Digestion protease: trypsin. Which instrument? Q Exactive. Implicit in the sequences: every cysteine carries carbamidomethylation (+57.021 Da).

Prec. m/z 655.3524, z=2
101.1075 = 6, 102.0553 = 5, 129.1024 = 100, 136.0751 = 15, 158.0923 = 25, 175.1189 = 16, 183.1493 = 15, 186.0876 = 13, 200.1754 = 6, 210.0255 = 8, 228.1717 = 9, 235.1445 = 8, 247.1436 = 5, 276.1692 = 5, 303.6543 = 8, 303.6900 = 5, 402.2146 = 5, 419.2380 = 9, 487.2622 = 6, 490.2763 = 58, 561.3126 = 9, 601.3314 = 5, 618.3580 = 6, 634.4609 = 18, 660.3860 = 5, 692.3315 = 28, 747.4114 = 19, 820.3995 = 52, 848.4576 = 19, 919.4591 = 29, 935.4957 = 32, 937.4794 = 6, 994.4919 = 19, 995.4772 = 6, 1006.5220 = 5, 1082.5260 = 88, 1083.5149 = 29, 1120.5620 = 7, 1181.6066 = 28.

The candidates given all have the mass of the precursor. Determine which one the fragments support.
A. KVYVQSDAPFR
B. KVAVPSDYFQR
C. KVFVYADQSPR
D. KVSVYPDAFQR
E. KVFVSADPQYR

Choice A, KVYVQSDAPFR. Tally of matched b and y ions: 10 for A, 4 for B, 5 for C, 5 for D and 5 for E.

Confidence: very strong
Ions assigned: 101.1075 = a1, 136.0751 = imm(Y), 158.0923 = y1-NH3, 175.1189 = y1, 200.1754 = a2, 228.1717 = b2, 402.2146 = y3-NH3, 419.2380 = y3, 490.2763 = y4, 601.3314 = b5-NH3, 618.3580 = b5, 692.3315 = y6, 820.3995 = y7, 919.4591 = y8, 1082.5260 = y9, 1181.6066 = y10